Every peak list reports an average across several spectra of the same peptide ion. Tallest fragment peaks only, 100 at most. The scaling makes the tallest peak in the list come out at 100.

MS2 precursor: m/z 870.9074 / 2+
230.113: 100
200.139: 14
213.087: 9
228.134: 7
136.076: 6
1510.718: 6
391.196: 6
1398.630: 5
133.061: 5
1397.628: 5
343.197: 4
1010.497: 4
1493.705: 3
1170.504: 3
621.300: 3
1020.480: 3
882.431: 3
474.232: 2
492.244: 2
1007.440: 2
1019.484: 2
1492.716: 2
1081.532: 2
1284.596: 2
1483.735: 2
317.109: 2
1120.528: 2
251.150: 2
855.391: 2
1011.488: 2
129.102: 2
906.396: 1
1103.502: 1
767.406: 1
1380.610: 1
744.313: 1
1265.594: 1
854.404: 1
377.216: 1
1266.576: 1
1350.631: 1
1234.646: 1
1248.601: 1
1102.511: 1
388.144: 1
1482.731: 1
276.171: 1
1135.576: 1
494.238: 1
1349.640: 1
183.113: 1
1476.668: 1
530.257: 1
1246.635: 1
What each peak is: 133.061 (y1 +N), 230.113 (y2 +P), 343.197 (y3 +L), 1102.511 (y10), 1350.631 (y12 +TF), 228.134 (b2 +NL), 391.196 (b3 +Y), 492.244 (b4 +T), 767.406 (b6 +FK), 882.431 (b7 +N[Deamidated]), 1010.497 (b8 +Q), 1081.532 (b9 +A), 1398.630 (b12 +SN[Deamidated]D), 213.087 (y2-NH3), 474.232 (b4-H2O), 621.300 (b5-H2O), 1265.594 (b11-H2O), 1266.576 (b11-NH3), 1380.610 (b12-H2O), 1493.705 (b13-H2O), 200.139 (a2), 276.171 (int FK), 377.216 (int TFK), 136.076 (Y immonium), 1011.488 (b8 isotope), 1103.502 (y10 isotope)
Candidates:
#1 NLYTFKN[Deamidated]QASN[Deamidated]DLPN, 98%
PTMs: deamidation on N7 and deamidation on N11 | Intensity explained: 79% | Organism: Escherichia coli

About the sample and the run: Sample species: Escherichia coli. Precursors were fragmented using HCD.